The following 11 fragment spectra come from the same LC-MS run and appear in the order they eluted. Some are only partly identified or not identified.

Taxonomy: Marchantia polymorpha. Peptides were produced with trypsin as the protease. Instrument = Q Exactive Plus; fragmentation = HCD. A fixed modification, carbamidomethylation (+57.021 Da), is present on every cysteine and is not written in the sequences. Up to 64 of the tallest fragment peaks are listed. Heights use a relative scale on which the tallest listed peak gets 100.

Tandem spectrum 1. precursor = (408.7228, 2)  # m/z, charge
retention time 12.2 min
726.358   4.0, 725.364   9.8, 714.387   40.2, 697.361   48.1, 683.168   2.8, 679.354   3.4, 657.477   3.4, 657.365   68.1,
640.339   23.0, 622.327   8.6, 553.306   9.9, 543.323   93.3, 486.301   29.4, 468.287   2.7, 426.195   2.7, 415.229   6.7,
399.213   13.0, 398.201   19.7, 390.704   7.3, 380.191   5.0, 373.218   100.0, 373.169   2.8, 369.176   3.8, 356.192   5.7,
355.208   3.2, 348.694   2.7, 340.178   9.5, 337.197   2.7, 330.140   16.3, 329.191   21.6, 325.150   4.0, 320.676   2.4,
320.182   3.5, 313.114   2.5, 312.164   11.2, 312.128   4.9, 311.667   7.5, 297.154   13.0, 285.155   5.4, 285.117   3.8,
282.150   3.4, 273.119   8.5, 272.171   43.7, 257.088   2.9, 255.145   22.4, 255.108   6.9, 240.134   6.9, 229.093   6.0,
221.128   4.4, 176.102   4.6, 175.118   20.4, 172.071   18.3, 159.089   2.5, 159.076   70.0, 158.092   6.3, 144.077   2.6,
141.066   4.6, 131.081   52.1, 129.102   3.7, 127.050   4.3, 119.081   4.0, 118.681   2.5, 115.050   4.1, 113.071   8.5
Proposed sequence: TGNGITPR isolated at M+1 - confident
Mods: none | Matched intensity: 77% | Cleavages seen: 7 of 7 | Observed mass: 815.431 Da (M+1 peak)
Fragment annotation: 175.12 is y1, 272.17 is y2, 373.22 is y3, 486.30 is y4, 543.32 is y5, 657.37 is y6, 714.39 is y7, 159.08 is b2, 273.12 is b3, 330.14 is b4, 158.09 is y1-17, 255.15 is y2-17, 355.21 is y3-18, 356.19 is y3-17, 468.29 is y4-18, 640.34 is y6-17, 320.18 is y6-18^2, 320.68 is y6-17^2, 697.36 is y7-17, 348.69 is y7-18^2, 141.07 is b2-18, 255.11 is b3-18, 312.13 is b4-18, 313.11 is b4-17, 426.20 is b5-17, 131.08 is a2, 399.21 is precursor-18^2, 144.08 is GN-28 internal, 172.07 is GN internal, 229.09 is GNG internal, 285.16 is NGI internal

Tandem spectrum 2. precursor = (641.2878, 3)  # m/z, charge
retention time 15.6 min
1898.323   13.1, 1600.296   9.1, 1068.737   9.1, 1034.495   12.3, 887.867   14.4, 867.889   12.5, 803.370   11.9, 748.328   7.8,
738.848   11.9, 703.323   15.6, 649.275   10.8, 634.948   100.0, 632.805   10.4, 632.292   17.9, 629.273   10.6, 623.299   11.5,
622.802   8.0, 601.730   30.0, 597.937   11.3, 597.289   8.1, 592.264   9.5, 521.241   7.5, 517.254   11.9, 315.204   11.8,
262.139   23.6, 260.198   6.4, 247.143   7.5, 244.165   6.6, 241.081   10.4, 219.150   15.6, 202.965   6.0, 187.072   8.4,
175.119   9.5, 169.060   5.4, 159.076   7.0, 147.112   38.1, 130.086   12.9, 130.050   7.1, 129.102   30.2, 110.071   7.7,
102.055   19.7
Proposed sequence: EGEEAKREEDVGSNEDK isolated at M+1 - confident
Mods: none | Matched intensity: 56% | Cleavages seen: 8 of 16 | Observed mass: 1920.842 Da (M+1 peak)
Fragment annotation: 147.11 is y1, 262.14 is y2, 649.28 is y6, 703.32 is y12^2, 738.85 is y13^2, 803.37 is y14^2, 867.89 is y15^2, 597.94 is y16^3, 187.07 is b2, 887.87 is b16^2, 129.10 is y1-18, 130.09 is y1-17, 169.06 is b2-18, 102.06 is a1, 159.08 is a2, 634.95 is precursor-18^3

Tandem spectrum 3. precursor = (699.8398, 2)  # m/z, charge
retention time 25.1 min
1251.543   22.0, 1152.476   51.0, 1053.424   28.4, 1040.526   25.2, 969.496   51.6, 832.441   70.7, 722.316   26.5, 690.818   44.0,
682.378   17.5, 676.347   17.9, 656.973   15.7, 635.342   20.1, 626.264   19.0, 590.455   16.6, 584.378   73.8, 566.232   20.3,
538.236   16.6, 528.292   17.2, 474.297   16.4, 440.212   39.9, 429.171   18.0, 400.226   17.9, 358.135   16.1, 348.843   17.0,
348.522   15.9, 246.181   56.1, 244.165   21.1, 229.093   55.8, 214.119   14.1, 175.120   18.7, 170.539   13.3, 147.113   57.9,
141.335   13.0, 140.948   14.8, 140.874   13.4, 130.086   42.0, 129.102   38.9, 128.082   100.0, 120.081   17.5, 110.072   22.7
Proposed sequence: NNEAHGVSDEVVK isolated at M+1 - confident
Mods: none | Matched intensity: 58% | Cleavages seen: 9 of 12 | From protein: Cytochrome P450 (AXG93_4382s1130, A0A176VNV8) | Residues: 297-309 | Observed mass: 1397.665 Da (M+1 peak)
Fragment annotation: 147.11 is y1, 246.18 is y2, 474.30 is y4, 676.35 is y6, 832.44 is y8, 969.50 is y9, 1040.53 is y10, 229.09 is b2, 358.14 is b3, 429.17 is b4, 566.23 is b5, 722.32 is b7, 1053.42 is b10, 1152.48 is b11, 1251.54 is b12, 129.10 is y1-18, 130.09 is y1-17, 538.24 is a5, 690.82 is precursor-17^2, 110.07 is imm. H

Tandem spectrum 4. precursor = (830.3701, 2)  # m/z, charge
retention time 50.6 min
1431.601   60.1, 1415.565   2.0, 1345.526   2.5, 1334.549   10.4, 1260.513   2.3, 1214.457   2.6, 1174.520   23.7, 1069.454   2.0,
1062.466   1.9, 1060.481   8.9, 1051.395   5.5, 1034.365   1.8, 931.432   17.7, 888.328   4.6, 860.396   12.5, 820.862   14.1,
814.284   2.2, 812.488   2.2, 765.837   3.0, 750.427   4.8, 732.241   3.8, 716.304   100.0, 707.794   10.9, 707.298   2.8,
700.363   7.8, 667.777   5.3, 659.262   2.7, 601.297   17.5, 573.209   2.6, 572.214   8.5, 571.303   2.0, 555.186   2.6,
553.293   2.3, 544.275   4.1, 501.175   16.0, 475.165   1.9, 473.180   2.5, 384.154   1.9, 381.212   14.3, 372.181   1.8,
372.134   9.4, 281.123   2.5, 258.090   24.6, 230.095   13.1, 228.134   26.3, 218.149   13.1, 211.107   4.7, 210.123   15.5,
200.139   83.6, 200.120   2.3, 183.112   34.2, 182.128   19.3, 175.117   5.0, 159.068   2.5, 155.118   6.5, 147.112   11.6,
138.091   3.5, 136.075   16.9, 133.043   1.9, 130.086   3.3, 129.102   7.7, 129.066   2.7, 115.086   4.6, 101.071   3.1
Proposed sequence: QVPCNEACVGYYAK isolated at M+1 - confident
Mods: only the fixed ones | Matched intensity: 82% | Cleavages seen: 13 of 13 | From protein: glutamate synthase (ferredoxin) (AXG93_3217s1470, A0A176VWF3) | Residues: 235-248 | Observed mass: 1658.726 Da (M+1 peak)
Fragment annotation: 147.11 is y1, 218.15 is y2, 381.21 is y3, 544.28 is y4, 601.30 is y5, 700.36 is y6, 860.40 is y7, 931.43 is y8, 1060.48 is y9, 1174.52 is y10, 1334.55 is y11, 667.78 is y11^2, 1431.60 is y12, 716.30 is y12^2, 765.84 is y13^2, 228.13 is b2, 129.10 is y1-18, 130.09 is y1-17, 659.26 is y11-17^2, 707.30 is y12-18^2, 707.79 is y12-17^2, 210.12 is b2-18, 211.11 is b2-17, 1260.51 is b11-18, 101.07 is a1, 200.14 is a2, 820.86 is precursor-18^2, 230.10 is PC-28 internal, 258.09 is PC internal, 372.13 is PCN internal, 384.15 is GYY internal, 501.18 is PCNE internal, 572.21 is PCNEA internal, 732.24 is PCNEAC internal, 133.04 is imm. C(cam), 136.08 is imm. Y

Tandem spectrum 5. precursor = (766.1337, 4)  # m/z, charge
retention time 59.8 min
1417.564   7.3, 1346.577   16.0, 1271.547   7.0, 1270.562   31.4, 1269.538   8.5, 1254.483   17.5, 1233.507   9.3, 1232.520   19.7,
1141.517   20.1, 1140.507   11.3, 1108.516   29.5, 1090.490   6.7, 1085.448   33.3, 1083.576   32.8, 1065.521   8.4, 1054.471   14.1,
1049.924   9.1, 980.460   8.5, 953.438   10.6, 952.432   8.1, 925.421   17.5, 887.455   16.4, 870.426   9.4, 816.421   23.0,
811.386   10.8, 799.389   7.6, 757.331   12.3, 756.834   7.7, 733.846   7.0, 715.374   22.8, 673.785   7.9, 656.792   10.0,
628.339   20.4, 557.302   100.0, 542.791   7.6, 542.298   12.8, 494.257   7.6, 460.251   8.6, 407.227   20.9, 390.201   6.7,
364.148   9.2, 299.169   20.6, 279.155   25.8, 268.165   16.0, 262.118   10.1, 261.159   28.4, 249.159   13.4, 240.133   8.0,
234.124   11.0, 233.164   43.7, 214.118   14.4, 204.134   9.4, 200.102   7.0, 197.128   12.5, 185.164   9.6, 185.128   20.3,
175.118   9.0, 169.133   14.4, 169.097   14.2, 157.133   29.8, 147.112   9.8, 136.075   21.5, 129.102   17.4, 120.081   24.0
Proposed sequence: VLDKYDESSAPAATNTTAAAPVATSAPPSTR isolated at M+1 - fairly confident
Mods: none | Matched intensity: 38% | Cleavages seen: 9 of 30 | Observed mass: 3060.506 Da (M+1 peak)
Fragment annotation: 175.12 is y1, 460.25 is y4, 557.30 is y5, 279.16 is y5^2, 628.34 is y6, 715.37 is y7, 816.42 is y8, 887.46 is y9, 1083.58 is y11, 542.30 is y11^2, 1108.52 is b10, 799.39 is y8-17, 870.43 is y9-17, 980.46 is b20-18^2, 185.16 is a2, 214.12 is AAA internal, 240.13 is APA internal, 268.17 is APV internal, 136.08 is imm. Y

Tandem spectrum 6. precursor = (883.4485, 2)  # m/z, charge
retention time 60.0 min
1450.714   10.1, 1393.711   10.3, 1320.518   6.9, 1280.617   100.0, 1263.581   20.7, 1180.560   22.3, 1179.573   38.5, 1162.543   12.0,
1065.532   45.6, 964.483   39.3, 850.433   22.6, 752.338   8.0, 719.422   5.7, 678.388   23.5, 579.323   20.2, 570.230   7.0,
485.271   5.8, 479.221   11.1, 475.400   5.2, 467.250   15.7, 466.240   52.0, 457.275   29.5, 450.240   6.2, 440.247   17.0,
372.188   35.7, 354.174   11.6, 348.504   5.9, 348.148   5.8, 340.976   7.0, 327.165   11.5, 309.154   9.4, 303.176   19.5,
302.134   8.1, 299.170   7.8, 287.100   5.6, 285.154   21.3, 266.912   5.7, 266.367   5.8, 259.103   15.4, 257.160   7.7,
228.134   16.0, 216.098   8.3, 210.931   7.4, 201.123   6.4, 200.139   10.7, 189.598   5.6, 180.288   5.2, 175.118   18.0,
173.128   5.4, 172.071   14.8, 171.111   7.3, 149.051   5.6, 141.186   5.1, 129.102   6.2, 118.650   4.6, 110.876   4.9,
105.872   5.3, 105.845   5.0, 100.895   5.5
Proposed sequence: LSNGITNTNGDVIYQR isolated at M+1 - confident
Mods: none | Matched intensity: 69% | Cleavages seen: 13 of 15 | From protein: Folylpolyglutamate synthase (Mp_5g23700, A0AAF6BLK3) | Residues: 373-388 | Observed mass: 1764.882 Da (M+1 peak)
Fragment annotation: 175.12 is y1, 303.18 is y2, 466.24 is y3, 579.32 is y4, 678.39 is y5, 850.43 is y7, 964.48 is y8, 1065.53 is y9, 1179.57 is y10, 1280.62 is y11, 1393.71 is y12, 1450.71 is y13, 201.12 is b2, 372.19 is b4, 485.27 is b5, 1162.54 is y10-17, 1263.58 is y11-17, 354.17 is b4-18, 173.13 is a2, 457.28 is a5, 171.11 is GI internal, 172.07 is NG internal, 216.10 is TN internal, 259.10 is SNG internal, 285.15 is NGI internal, 287.10 is NGD internal

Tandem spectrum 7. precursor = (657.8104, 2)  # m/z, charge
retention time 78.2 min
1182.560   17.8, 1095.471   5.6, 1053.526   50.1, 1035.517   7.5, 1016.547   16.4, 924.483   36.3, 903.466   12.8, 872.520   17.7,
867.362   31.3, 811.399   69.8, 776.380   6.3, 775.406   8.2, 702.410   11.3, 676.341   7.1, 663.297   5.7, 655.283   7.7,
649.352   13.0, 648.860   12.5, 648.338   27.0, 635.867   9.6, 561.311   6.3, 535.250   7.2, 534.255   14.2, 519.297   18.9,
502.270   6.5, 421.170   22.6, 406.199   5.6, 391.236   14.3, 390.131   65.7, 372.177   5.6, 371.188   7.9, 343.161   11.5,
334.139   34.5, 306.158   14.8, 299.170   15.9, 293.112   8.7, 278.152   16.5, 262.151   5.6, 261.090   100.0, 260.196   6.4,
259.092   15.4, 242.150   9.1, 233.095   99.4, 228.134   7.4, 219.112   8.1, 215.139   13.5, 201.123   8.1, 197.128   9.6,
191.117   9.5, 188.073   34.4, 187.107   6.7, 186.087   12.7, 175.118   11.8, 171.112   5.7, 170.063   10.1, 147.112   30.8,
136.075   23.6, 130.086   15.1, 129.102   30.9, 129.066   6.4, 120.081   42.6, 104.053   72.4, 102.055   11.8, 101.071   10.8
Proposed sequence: MEEIYEQLMK isolated at M+1 - confident
Mods: none | Matched intensity: 64% | Cleavages seen: 9 of 9 | From protein: Pentacotripeptide-repeat region of PRORP domain-containing protein (AXG93_4102s1040, A0A176VYQ6) | Residues: 318-327 | Observed mass: 1313.606 Da (M+1 peak)
Fragment annotation: 147.11 is y1, 278.15 is y2, 391.24 is y3, 519.30 is y4, 648.34 is y5, 811.40 is y6, 406.20 is y6^2, 924.48 is y7, 1053.53 is y8, 1182.56 is y9, 261.09 is b2, 390.13 is b3, 129.10 is y1-18, 130.09 is y1-17, 502.27 is y4-17, 1035.52 is y8-18, 233.10 is a2, 242.15 is QL internal, 259.09 is EE internal, 293.11 is YE internal, 371.19 is EQL internal, 372.18 is EEI internal, 421.17 is YEQ internal, 534.26 is IYEQ internal, 101.07 is imm. Q, 102.06 is imm. E, 104.05 is imm. M, 136.08 is imm. Y

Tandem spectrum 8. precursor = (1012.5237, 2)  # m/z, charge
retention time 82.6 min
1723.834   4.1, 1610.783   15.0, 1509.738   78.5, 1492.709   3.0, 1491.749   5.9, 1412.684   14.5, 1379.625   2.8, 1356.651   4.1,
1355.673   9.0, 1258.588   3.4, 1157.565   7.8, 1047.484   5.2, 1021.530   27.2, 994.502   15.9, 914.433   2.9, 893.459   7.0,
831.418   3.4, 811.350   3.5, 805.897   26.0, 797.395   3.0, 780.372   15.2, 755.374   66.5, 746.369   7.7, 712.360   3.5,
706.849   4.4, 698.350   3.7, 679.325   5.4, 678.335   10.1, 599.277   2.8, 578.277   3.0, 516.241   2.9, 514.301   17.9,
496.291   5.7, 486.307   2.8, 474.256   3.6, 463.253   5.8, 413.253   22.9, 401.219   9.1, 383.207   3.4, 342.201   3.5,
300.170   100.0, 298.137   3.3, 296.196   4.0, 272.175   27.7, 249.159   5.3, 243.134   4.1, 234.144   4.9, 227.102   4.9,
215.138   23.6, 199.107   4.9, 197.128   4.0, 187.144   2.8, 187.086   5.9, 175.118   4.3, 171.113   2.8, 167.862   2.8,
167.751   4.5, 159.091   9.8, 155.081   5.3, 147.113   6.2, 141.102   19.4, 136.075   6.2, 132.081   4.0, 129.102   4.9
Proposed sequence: LWITPGPTYTITTDQTSK isolated at M+1 - confident
Mods: none | Matched intensity: 79% | Cleavages seen: 14 of 17 | Observed mass: 2023.033 Da (M+1 peak)
Fragment annotation: 147.11 is y1, 234.14 is y2, 463.25 is y4, 578.28 is y5, 679.33 is y6, 780.37 is y7, 893.46 is y8, 994.50 is y9, 1157.57 is y10, 1355.67 is y12, 678.34 is y12^2, 1412.68 is y13, 706.85 is y13^2, 1509.74 is y14, 755.37 is y14^2, 1610.78 is y15, 805.90 is y15^2, 300.17 is b2, 413.25 is b3, 514.30 is b4, 129.10 is y1-18, 1492.71 is y14-17, 746.37 is y14-18^2, 496.29 is b4-18, 272.18 is a2, 486.31 is a4, 155.08 is PG internal, 171.11 is TP-28 internal, 187.14 is IT-28 internal, 197.13 is IT-18 internal, 199.11 is TP internal, 215.14 is IT internal, 383.21 is WIT-18 internal, 401.22 is WIT internal, 516.24 is PGPTY internal, 136.08 is imm. Y, 159.09 is imm. W

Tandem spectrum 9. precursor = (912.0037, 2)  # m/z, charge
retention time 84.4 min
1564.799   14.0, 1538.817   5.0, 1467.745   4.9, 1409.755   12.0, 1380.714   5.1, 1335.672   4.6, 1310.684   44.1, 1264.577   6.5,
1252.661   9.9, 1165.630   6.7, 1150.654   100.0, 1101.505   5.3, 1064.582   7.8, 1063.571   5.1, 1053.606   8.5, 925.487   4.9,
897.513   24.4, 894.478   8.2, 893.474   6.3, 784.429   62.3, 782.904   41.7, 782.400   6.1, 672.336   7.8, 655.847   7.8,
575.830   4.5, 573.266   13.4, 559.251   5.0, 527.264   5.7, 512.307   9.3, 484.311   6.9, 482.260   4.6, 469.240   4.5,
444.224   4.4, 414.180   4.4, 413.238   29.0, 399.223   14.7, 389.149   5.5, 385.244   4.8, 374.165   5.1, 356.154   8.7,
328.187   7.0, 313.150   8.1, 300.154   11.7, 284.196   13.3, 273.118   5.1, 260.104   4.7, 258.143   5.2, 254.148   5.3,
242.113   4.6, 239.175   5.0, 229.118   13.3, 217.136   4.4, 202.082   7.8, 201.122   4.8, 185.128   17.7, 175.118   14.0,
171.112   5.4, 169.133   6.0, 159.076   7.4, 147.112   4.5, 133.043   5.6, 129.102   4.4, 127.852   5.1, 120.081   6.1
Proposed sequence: IAVEVCPGVIPGQLVDR isolated at M+1 - confident
Mods: only the fixed ones | Matched intensity: 64% | Cleavages seen: 9 of 16 | From protein: Glycosyltransferase (AXG93_2145s1990, A0A176VYL1) | Residues: 421-437 | Observed mass: 1821.993 Da (M+1 peak)
Fragment annotation: 175.12 is y1, 784.43 is y7, 897.51 is y8, 1053.61 is y10, 1150.65 is y11, 575.83 is y11^2, 1310.68 is y12, 655.85 is y12^2, 1409.76 is y13, 185.13 is b2, 284.20 is b3, 413.24 is b4, 512.31 is b5, 672.34 is b6, 925.49 is b9, 273.12 is y2-17, 385.24 is a4, 484.31 is a5, 171.11 is AV internal, 201.12 is VE-28 internal, 229.12 is VE internal, 254.15 is PGV internal, 260.10 is VC internal, 300.15 is AVE internal, 328.19 is VEV internal, 389.15 is EVC internal, 399.22 is AVEV internal, 414.18 is VCPG internal, 133.04 is imm. C(cam)

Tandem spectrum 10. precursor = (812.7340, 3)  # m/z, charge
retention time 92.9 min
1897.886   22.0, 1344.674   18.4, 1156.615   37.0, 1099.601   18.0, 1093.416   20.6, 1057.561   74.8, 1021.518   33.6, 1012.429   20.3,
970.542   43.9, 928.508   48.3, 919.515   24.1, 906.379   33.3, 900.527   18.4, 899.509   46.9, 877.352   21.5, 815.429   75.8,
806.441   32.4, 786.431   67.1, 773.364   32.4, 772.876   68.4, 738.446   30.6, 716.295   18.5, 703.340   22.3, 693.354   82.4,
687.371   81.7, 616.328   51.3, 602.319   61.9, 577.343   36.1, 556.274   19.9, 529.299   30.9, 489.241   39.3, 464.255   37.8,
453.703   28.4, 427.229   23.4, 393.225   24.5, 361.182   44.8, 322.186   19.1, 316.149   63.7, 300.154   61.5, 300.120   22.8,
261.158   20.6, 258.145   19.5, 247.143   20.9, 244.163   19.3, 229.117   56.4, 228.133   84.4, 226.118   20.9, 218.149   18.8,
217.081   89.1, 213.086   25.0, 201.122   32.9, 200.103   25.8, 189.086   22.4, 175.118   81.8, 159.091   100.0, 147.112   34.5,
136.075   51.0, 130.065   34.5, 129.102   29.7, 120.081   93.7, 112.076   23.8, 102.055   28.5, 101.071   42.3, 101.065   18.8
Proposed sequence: INQAEFTEM[Oxidation]AWQAIVASPDVAK isolated at M+1 - tentative; INQAEFTEM[Oxidation]AWQ[Deamidated]AIVASPDVAK - tentative; INQAEFTEMAW[Oxidation]QAIVASPDVAK isolated at M+1 - doubtful
From protein: Clp R domain-containing protein (AXG93_2528s1600, A0A176WPN8) | Residues: 107-128 | Observed mass: 2435.180 Da (M+1 peak)
Fragment annotation (best match): 147.11 is y1, 218.15 is y2, 529.30 is y5, 616.33 is y6, 687.37 is y7, 786.43 is y8, 899.51 is y9, 970.54 is y10, 228.13 is b2, 427.23 is b4, 556.27 is b5, 703.34 is b6, 129.10 is y1-18, 201.12 is y2-17, 101.07 is y2-17^2, 300.15 is y6-17^2, 258.15 is VAS internal, 300.12 is SPD internal, 101.07 is imm. Q, 102.06 is imm. E, 120.08 is imm. F, 159.09 is imm. W

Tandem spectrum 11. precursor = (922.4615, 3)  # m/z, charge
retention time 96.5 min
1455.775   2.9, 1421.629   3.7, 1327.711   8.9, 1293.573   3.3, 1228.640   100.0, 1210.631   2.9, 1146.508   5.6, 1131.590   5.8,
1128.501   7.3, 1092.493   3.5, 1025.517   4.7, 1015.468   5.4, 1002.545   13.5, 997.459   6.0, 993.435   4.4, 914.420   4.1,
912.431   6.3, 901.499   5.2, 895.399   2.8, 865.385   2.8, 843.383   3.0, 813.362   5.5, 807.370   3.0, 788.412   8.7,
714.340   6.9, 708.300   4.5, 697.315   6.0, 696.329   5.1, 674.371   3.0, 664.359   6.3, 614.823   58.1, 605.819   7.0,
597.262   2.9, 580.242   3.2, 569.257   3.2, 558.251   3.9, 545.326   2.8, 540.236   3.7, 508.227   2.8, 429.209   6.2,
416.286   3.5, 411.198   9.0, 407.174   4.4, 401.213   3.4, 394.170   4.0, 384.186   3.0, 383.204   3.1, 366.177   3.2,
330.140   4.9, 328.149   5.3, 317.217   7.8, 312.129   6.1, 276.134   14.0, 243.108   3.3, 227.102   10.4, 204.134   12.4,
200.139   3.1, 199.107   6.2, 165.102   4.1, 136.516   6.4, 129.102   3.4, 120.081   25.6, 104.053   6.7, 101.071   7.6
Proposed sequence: GANSVEGVEATM[Oxidation]FQVPETLNEEVLGK isolated at M+1 - fairly confident
Mods: oxidation on M12 | Matched intensity: 81% | Cleavages seen: 20 of 25 | From protein: NAD(P)H dehydrogenase (quinone) (AXG93_4085s1300, A0A176WHV2) | Residues: 26-51 | Observed mass: 2764.363 Da (M+1 peak)
Fragment annotation: 204.13 is y2, 317.22 is y3, 416.29 is y4, 545.33 is y5, 674.37 is y6, 788.41 is y7, 901.50 is y8, 1002.55 is y9, 1131.59 is y10, 1228.64 is y11, 614.82 is y11^2, 1327.71 is y12, 664.36 is y12^2, 1455.78 is y13, 243.11 is b3, 330.14 is b4, 429.21 is b5, 558.25 is b6, 714.34 is b8, 843.38 is b9, 914.42 is b10, 1015.47 is b11, 129.10 is y1-18, 1210.63 is y11-18, 605.82 is y11-18^2, 312.13 is b4-18, 411.20 is b5-18, 540.24 is b6-18, 597.26 is b7-18, 696.33 is b8-18, 697.32 is b8-17, 997.46 is b11-18, 101.07 is a2, 401.21 is a5, 199.11 is PE-28 internal, 227.10 is PE internal, 276.13 is FQ internal, 328.15 is PET internal, 104.05 is imm. M, 120.08 is imm. F